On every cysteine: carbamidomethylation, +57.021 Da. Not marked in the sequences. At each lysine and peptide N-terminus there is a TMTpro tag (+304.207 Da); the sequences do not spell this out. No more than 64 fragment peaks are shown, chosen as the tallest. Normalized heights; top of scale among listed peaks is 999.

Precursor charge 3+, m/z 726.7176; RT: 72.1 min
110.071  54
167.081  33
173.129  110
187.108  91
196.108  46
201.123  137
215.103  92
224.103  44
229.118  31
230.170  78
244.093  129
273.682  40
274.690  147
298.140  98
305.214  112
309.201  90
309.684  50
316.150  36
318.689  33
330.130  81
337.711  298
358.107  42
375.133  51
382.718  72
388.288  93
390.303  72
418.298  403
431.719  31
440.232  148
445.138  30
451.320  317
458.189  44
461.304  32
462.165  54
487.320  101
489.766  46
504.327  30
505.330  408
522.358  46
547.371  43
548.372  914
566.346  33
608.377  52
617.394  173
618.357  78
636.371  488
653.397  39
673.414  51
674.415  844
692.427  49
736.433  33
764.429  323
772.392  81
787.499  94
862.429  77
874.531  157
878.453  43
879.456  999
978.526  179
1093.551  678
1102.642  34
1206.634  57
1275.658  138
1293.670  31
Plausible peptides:
1. ISMQDVDLSLGS(+79.97)PK (prob. 0.99)
Modified residues: phosphorylation on S12
Chemical formula: C79[13C]14H159N18[15N]4O32PS
Precursor error: +0.4 ppm
Bond coverage: 12 of 13
Protein's organism: Homo sapiens
Neutral mass: 2177.131 Da
Stretches of unproven order: G11-S12
Explained peaks:
173.129 int LS-CO
187.108 int DV-CO
201.123 int LS
215.103 int DV
229.118 int DL
244.093 int QD
274.690 y2++
298.140 int DLS-H2O
305.214 intact tag
309.201 y3-H3PO4++
316.150 int DLS
330.130 int DVD
337.711 y4-H3PO4++
375.133 int MQD
390.303 a1
418.298 b1
451.320 y1
458.189 int QDVD
462.165 int SMQD
487.320 b2-H2O
505.330 b2
548.372 y2
608.377 a3
617.394 y3-H3PO4
618.357 b3-H2O
636.371 b3
674.415 y4-H3PO4
736.433 a4
764.429 b4
772.392 y4
787.499 y5-H3PO4
862.429 b5-NH3
874.531 y6-H3PO4
879.456 b5
978.526 b6
1093.551 b7
1102.642 y8-H3PO4
1206.634 b8
1275.658 b9-H2O
1293.670 b9

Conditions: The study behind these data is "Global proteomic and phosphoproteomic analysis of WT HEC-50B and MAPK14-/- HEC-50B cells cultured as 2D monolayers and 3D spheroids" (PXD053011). The sample was prepared from Homo sapiens. Digest: trypsin. These are HCD spectra acquired on Orbitrap Exploris 480.